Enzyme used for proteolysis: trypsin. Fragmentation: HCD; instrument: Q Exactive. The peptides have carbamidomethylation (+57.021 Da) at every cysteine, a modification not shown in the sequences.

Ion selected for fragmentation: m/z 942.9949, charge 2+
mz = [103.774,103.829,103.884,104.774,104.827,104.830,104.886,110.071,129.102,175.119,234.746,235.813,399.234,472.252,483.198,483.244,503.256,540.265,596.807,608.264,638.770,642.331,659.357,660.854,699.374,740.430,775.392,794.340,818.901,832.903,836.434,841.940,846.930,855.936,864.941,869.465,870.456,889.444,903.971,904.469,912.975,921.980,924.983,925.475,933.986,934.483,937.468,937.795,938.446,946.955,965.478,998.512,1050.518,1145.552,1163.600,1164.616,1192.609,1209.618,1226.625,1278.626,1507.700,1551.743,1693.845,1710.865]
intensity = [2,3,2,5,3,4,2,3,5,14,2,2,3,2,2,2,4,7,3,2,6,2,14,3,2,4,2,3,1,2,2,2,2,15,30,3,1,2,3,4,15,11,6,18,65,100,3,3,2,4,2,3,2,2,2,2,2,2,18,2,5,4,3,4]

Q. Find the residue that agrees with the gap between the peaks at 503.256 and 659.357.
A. Difference 156.101, in line with arginine (R) (residue mass 156.101).

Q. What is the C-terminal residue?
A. Arginine, i.e. R.

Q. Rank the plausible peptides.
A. RIQ(deam)LVEEELDRAQER (prob. 0.98)

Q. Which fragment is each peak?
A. {"y1": 175.12, "b3": 399.23, "y4": 503.26, "y5-NH3": 642.33, "y5": 659.36, "b6": 740.43, "b14-H2O++": 846.93, "b14++": 855.94, "y14++": 864.94, "b7": 869.47, "p-H2O++": 933.99, "p-NH3++": 934.48, "b8": 998.51, "y9": 1145.55, "b10": 1226.63, "b14-NH3": 1693.85, "b14": 1710.87}

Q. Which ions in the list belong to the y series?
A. y1, y4, y5, y9 and y14.

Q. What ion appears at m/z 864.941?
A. m/z: 864.941 | Ion: y14++ | Description: the last 14 residues (IQLVEEELDRAQER), charge 2+

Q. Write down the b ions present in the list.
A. b3, b6, b7, b8, b10 and b14.

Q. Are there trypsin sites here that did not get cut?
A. The missed-cleavage count is 2, with no cut after R1 and R11.